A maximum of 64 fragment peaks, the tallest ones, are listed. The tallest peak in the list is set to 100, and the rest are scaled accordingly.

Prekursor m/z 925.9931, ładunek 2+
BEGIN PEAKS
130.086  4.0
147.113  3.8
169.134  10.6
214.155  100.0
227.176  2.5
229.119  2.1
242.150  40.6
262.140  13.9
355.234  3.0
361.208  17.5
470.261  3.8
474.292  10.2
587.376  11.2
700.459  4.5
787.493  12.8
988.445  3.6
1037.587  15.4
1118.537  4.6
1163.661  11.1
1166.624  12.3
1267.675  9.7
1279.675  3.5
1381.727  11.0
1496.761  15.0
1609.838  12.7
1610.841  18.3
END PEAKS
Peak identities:
ion	m/z
y1+	147.11
y2+	262.14
y3+	361.21
y4+	474.29
y5+	587.38
y6+	700.46
y7+	787.49
y9+	1037.59
y10+	1166.62
y11+	1267.68
y12+	1381.73
y13+	1496.76
y14+	1609.84
b2+	242.15
b3+	355.23
b4+	470.26
y1-NH3+	130.09
a2+	214.16
int(II)	227.18
int(ID)	229.12
y14+ 13C	1610.84
What it could be:
  [+57.0215]-AIIDNTESYSLLIVDK - 55%
Neutral mass: 1849.972 Da

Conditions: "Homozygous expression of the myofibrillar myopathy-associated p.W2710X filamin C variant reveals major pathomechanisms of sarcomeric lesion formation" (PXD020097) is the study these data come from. The sample was sourced from Mus musculus. Recorded for this sample: material: soleus muscle fiber sarcoplasm, laser-microdissected; extract: tryptic digest. The protease here was trypsin. Which instrument? Q Exactive.